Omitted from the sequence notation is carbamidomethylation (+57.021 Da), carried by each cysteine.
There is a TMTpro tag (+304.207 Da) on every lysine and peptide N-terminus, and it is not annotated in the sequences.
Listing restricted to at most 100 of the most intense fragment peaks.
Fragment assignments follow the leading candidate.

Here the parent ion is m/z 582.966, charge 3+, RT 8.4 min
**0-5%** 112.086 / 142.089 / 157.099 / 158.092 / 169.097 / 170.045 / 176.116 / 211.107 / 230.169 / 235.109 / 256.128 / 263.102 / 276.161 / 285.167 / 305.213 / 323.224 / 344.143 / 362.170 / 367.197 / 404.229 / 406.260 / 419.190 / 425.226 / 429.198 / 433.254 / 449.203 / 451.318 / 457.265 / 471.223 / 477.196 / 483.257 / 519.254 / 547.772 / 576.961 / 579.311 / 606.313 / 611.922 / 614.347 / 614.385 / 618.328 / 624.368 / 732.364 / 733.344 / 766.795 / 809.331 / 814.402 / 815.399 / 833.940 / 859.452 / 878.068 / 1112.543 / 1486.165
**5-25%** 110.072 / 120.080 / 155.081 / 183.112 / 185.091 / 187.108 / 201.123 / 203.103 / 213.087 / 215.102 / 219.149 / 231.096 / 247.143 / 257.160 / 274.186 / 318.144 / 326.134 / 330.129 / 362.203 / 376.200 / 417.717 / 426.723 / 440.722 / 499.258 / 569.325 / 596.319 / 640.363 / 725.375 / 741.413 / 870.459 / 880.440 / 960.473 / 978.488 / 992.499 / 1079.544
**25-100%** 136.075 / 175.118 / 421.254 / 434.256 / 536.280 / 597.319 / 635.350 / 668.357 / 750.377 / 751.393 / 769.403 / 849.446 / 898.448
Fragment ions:
ion	m/z
y1	175.118
y2	274.186
y3	421.254
y4	536.280
y5	635.350
y6	750.377
y7	849.446
y7++	425.226
y8	978.488
y9	1079.544
b1	434.256
b2	597.319
b3	668.357
b4	769.403
b5	898.448
b7	1112.543
y1-NH3	158.092
y2-NH3	257.160
y3-NH3	404.229
y4-NH3	519.254
y5-NH3	618.328
y6-H2O	732.364
y6-NH3	733.344
y8-H2O	960.473
b2-H2O	579.311
b4-H2O	751.393
b5-H2O	880.440
a1	406.260
a2	569.325
a3	640.363
a4	741.413
prec-H2O+++	576.961
internal VD-CO	187.108
internal TE-CO	203.103
internal TE-H2O	213.087
internal VD	215.102
internal FV-CO	219.149
internal TE	231.096
internal YA	235.109
internal FV	247.143
internal DF	263.102
internal EVD-H2O	326.134
internal DVD	330.129
internal EVD	344.143
internal VDF	362.170
internal VDVD	429.198
internal DVDF	477.196
immonium R-NH3	112.086
immonium F	120.080
immonium Y	136.075
tag ion	305.213
Hits:
* EYATEVDVDFVR [almost certain, 99%]
Modifications: only the fixed ones
Molecular formula: C72[13C]7H120N16[15N]2O26
Calculated mass: 1745.8797 Da
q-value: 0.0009
Precursor neutral mass: 1745.876 Da

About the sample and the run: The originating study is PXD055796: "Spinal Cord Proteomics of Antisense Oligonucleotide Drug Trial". The sample comes from Homo sapiens. Cleavage enzyme: trypsin. Instrument: Orbitrap Astral, HCD.